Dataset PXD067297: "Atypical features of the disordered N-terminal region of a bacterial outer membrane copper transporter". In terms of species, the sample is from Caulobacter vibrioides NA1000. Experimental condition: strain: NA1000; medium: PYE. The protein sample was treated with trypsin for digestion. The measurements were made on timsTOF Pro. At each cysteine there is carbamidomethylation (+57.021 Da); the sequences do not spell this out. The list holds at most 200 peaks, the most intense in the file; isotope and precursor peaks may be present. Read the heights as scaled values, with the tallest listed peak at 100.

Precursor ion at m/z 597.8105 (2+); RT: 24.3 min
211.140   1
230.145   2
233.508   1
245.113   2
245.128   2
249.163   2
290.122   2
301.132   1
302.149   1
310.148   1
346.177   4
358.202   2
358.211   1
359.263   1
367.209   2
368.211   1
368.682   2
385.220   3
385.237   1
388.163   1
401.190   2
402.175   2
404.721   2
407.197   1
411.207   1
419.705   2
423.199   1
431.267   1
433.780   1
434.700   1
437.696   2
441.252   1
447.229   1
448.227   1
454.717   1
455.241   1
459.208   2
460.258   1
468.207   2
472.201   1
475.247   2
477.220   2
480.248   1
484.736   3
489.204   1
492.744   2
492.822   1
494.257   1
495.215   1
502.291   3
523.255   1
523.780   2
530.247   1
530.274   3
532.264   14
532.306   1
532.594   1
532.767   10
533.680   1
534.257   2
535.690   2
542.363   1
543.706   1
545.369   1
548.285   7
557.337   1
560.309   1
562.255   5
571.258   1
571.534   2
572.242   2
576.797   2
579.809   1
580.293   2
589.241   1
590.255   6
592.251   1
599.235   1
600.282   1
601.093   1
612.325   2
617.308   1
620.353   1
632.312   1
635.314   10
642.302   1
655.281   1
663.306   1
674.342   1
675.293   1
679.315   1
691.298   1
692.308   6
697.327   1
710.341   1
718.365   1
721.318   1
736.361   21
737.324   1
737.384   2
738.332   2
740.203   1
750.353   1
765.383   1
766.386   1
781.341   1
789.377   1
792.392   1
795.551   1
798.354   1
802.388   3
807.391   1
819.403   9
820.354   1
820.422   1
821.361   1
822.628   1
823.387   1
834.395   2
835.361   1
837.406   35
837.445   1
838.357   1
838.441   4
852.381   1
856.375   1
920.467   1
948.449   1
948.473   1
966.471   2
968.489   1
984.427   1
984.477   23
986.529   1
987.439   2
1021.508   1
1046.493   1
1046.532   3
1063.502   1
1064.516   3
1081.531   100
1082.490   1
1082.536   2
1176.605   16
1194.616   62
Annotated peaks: y3+ at 385.220; y4+ at 548.285; y5+ at 635.314; y6+ at 736.361; y6++ at 368.682; y7+ at 837.406; y8+ at 984.477; y8++ at 492.744; y9+ at 1081.531; b2+ at 211.140; b3+ at 358.211; b5+ at 560.309; y3-H2O+ at 367.209; y4-H2O+ at 530.274; y5-H2O+ at 617.308; y7-H2O+ at 819.403; y8-H2O+ at 966.471; y9-H2O+ at 1063.502; y9-NH3+ at 1064.516; y9-H2O++ at 532.264; b4-H2O+ at 441.252; b7-H2O+ at 792.392; p+ at 1194.616; int(PF) at 245.128; int(YH) at 301.132; int(PFT) at 346.177; int(SYH) at 388.163; int(YHT) at 402.175; int(PFTTS) at 534.257; y9-H2O++ 13C at 532.767; y9+ 13C at 1082.536
Leading candidate: LPFTTSYHTK (0.99)
Modifications: none
Monoisotopic mass: 1193.6081 Da
Explained intensity: 66%
Cleavages seen: 7 of 9
From protein: GT1-family glycosyltransferase (CCNA_03455, A0A0H3CEZ7)
Position in protein: 97-106
Observed mass: 1193.606 Da
Order taken from the database: H8-K10